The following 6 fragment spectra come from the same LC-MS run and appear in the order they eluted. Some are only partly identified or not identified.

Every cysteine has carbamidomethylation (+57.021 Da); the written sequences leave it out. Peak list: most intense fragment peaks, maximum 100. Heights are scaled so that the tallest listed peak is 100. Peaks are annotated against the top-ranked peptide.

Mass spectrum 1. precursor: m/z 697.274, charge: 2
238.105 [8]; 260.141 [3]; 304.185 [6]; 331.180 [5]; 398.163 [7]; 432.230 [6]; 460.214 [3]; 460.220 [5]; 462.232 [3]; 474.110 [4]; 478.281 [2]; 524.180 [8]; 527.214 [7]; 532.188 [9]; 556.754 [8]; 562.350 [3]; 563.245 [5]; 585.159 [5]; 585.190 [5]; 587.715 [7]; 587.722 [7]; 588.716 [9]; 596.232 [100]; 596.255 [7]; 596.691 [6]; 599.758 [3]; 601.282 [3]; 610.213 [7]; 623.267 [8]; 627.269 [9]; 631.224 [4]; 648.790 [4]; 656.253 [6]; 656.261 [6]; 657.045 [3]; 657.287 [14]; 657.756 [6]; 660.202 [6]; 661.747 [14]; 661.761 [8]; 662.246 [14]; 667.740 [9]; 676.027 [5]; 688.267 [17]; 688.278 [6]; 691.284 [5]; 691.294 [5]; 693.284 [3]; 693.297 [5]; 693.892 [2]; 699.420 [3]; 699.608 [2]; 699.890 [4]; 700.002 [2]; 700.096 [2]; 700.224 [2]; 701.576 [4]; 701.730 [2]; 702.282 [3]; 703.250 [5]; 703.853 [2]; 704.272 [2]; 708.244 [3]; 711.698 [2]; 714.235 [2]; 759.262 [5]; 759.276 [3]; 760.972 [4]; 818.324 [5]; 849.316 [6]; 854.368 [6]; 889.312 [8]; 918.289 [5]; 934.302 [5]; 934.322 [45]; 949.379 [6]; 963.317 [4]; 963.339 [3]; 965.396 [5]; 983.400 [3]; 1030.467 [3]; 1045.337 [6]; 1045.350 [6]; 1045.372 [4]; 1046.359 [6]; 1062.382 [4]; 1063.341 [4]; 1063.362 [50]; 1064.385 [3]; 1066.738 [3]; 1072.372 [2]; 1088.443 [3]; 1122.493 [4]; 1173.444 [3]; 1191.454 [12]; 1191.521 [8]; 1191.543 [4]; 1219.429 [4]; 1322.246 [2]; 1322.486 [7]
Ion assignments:
691.294	y5
934.322	y6 +Y[+79.9663]
1063.362	y7 +E
532.188	y7²⁺
1191.454	y8 +K
596.232	y8²⁺
1322.486	y9 +M
661.747	y9²⁺
331.180	b3 +AMK
460.220	b4 +E
703.250	b5 +Y[+79.9663]
1219.429	b9
610.213	b9²⁺
1045.350	y7-H2O
1173.444	y8-H2O
587.722	y8-NH3²⁺
1072.372	b8-H2O
432.230	a4
688.267	prec-H2O²⁺
260.141	internal-MK
662.246	y9²⁺ isotope
1046.359	y7-H2O isotope
Proposed peptide: AMKEY[+79.9663]EEEER - 99%

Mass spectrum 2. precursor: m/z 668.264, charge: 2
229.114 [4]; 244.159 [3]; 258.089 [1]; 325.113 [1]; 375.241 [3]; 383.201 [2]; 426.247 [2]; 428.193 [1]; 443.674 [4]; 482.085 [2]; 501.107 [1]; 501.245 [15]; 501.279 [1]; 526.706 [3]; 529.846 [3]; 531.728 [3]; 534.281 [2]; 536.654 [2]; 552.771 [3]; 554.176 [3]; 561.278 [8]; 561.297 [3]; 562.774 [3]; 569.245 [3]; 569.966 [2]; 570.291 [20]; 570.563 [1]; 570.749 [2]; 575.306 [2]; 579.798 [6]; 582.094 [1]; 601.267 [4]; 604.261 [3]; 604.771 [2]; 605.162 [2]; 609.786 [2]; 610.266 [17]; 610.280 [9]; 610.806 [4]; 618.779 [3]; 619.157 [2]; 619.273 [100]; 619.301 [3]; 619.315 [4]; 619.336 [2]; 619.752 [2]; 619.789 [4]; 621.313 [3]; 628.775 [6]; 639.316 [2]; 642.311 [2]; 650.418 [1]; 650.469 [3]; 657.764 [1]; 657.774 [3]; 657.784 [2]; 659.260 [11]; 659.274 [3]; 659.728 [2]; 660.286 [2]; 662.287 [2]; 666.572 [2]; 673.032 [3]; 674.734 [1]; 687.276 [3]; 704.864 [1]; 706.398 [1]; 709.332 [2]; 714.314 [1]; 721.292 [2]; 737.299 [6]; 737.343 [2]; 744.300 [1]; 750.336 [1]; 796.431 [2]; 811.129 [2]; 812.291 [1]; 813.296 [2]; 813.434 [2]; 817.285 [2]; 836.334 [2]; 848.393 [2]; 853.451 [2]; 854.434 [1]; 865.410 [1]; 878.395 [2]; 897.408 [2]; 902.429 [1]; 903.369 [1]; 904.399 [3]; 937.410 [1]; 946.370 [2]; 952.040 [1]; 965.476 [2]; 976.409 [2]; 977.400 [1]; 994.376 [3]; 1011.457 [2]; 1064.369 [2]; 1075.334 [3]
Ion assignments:
501.245	y4
501.279	b5
426.247	b4-H2O
570.291	b6-H3PO4
737.299	b7-H3PO4
994.376	b9-H3PO4
1075.334	b9-NH3
619.273	prec-H3PO4²⁺
659.260	prec-H2O²⁺
258.089	internal-PC
Proposed peptide: RSLSGS[+79.9663]S[+79.9663]PCPK - 45% / RSLS[+79.9663]GSS[+79.9663]PCPK - 25% / RS[+79.9663]LSGSS[+79.9663]PCPK - 15%

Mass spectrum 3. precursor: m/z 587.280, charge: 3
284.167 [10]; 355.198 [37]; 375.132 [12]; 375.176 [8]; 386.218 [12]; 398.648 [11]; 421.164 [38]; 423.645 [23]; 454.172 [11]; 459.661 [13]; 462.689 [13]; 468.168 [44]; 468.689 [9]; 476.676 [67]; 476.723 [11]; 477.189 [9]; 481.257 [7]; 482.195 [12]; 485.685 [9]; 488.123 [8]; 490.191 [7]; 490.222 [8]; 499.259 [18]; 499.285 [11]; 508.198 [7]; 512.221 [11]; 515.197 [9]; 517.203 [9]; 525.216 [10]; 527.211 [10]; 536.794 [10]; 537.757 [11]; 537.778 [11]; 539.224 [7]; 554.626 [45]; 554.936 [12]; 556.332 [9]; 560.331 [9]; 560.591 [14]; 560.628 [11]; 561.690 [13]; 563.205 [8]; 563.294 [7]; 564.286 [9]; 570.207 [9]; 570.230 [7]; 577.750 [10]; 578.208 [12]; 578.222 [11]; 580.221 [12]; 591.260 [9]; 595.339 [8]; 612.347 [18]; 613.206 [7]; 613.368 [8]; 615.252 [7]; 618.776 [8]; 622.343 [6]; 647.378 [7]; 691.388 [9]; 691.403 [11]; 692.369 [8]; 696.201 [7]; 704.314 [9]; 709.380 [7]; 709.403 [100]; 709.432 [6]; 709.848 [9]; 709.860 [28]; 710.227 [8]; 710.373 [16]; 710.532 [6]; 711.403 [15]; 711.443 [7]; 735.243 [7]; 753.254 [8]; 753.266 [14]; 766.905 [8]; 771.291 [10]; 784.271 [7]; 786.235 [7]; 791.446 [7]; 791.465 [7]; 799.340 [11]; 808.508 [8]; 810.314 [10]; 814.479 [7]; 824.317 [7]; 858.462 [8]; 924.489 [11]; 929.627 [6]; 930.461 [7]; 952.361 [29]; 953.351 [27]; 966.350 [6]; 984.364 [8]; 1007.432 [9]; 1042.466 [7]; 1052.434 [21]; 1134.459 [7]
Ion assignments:
284.167	y2 +HK
499.259	y4 +TN
612.347	y5 +L
709.403	y6 +P
355.198	y6²⁺
753.266	b5
952.361	b7 +AQ
476.676	b7²⁺
481.257	y4-H2O
691.388	y6-H2O
692.369	y6-NH3
791.446	y7-NH3
735.243	b5-H2O
468.168	b7-NH3²⁺
517.203	b8-H2O²⁺
554.626	prec-H3PO4³⁺
563.294	internal-PLTNH
Proposed peptide: KHY[+79.9663]EDAQVPLTNHK - 90%

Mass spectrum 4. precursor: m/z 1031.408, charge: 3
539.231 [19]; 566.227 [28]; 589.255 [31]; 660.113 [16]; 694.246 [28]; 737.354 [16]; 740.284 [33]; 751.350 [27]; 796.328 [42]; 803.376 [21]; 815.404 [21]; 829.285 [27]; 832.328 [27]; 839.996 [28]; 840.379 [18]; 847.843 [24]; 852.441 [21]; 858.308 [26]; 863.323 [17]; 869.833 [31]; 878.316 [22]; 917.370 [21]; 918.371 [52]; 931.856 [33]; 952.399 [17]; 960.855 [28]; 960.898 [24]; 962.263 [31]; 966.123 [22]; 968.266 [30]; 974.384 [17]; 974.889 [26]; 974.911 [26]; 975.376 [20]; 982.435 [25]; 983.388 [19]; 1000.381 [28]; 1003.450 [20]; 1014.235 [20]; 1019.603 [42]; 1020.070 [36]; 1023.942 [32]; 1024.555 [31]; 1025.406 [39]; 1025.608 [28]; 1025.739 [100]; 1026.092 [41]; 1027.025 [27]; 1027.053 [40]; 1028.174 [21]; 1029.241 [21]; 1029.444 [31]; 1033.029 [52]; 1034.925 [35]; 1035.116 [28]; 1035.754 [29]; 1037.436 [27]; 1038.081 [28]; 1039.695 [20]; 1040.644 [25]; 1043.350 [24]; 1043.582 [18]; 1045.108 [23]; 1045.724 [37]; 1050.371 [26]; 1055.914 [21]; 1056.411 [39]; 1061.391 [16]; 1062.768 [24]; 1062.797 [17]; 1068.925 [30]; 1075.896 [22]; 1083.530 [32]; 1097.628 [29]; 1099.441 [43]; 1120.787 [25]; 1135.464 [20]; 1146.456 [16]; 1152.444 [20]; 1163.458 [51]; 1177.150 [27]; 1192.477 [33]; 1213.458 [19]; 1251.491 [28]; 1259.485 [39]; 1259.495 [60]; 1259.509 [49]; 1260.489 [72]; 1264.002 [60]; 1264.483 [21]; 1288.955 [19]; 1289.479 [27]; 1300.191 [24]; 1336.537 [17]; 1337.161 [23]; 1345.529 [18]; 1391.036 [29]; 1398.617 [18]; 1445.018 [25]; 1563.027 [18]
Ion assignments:
840.379	y9
917.370	y20²⁺
974.384	y21²⁺ +N
1055.914	y22²⁺ +Y
1099.441	y23²⁺ +S
1163.458	y25²⁺ +GA
1264.002	y28²⁺ +GSG
1345.529	y29²⁺ +Y
983.388	y32³⁺ +GNS
566.227	b6
1259.495	b14
847.843	b19²⁺
1445.018	b32²⁺
1336.537	y29-H2O²⁺
878.316	b11-NH3
1025.406	prec-H2O³⁺
1025.739	prec-NH3³⁺
974.889	y21²⁺ isotope
1056.411	y22²⁺ isotope
1260.489	b14 isotope
Proposed peptide: SGGNSYGSGGASYNPGSHGGY[+79.9663]GGGSGGGSSYQGK - 65% / SGGNSYGSGGASYNPGSHGGYGGGSGGGSSY[+79.9663]QGK - 20%

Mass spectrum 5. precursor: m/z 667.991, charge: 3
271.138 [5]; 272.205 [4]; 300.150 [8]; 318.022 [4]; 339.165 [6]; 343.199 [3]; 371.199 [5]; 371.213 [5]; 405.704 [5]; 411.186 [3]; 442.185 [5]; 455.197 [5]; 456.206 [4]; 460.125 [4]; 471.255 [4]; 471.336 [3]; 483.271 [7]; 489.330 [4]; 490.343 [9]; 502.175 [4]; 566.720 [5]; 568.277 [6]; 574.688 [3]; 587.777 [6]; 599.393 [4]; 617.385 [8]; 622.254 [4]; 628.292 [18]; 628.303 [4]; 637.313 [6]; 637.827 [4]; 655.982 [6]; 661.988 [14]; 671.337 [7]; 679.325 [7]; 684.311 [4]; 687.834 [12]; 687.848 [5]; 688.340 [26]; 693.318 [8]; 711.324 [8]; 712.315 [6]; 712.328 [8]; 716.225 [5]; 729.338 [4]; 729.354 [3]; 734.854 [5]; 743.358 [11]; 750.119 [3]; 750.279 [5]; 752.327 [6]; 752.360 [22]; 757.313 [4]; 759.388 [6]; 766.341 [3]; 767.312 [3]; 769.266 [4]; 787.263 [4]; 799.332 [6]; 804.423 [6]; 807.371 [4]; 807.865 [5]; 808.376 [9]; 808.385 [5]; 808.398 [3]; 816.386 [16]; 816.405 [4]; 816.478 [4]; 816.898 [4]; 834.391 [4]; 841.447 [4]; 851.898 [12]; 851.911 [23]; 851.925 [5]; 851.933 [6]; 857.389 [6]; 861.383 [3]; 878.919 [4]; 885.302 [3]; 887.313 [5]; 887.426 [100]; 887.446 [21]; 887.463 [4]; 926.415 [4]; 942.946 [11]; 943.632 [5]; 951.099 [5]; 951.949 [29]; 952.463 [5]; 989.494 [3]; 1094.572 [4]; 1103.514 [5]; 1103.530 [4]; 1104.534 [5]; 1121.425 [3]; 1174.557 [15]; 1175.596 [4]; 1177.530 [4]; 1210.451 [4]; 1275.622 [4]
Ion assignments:
489.330	y4
1103.514	y8
1174.557	y9 +A
587.777	y9²⁺
637.313	y10²⁺ +V
687.834	y11²⁺ +T
752.360	y12²⁺ +E
816.386	y13²⁺ +Q
851.911	y14²⁺ +A
568.277	y14³⁺
887.426	y15²⁺ +A
951.949	y16²⁺ +E
300.150	b3 +VEA
371.199	b4 +A
628.292	b6 +QE
729.338	b7 +T
471.336	y4-H2O
599.393	y5-H2O
628.303	y10-H2O²⁺
679.325	y11-NH3²⁺
743.358	y12-H2O²⁺
807.371	y13-H2O²⁺
807.865	y13-NH3²⁺
878.919	y15-NH3²⁺
942.946	y16-H2O²⁺
711.324	b7-H2O
712.315	b7-NH3
343.199	a4
661.988	prec-H2O³⁺
271.138	internal-AAQ
471.255	internal-QQTI
Proposed peptide: VEAAQETVADY[+79.9663]QQTIKK - 99%

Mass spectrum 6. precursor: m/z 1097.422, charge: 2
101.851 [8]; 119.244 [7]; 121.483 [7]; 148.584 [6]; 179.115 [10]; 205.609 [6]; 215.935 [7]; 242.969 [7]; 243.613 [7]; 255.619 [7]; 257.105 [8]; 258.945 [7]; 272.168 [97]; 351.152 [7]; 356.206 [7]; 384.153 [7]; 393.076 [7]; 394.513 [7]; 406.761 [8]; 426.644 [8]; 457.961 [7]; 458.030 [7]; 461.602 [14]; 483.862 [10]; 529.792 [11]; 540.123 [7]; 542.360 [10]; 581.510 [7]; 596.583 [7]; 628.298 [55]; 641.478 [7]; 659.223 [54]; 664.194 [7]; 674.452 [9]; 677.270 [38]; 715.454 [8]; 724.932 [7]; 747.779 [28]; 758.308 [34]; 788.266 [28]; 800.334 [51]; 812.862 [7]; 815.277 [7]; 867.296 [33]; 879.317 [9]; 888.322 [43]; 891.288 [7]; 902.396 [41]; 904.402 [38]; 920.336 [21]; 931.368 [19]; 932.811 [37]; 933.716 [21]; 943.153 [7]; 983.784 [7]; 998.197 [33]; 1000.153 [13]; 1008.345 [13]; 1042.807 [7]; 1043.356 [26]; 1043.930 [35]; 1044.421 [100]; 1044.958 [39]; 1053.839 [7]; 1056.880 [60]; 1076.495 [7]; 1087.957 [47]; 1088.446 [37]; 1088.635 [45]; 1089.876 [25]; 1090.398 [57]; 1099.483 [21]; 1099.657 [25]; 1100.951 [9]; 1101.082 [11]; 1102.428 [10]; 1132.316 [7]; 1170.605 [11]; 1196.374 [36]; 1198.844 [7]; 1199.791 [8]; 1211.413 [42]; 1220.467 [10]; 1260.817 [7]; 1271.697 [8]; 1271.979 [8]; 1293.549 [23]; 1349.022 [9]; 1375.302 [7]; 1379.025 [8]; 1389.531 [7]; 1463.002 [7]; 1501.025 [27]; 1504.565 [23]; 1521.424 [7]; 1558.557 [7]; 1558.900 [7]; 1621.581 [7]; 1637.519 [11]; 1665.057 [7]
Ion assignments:
272.168	y2 +PR
800.334	y6
931.368	y7 +M
1389.531	y11
920.336	b10
659.223	b8-H2O
788.266	b9-NH3
Proposed peptide: GGADSSDSQDSQQMDAY[+79.9663]VPR - 90%

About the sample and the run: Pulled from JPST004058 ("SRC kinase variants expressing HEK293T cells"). The sample was prepared from Homo sapiens. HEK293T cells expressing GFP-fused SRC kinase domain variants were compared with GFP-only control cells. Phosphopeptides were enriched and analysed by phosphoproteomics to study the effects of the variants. Sample conditions: strain: HEK293T; material: cell lysate; extract: TiO2 phosphopeptide enrichment. Enzyme used for proteolysis: trypsin.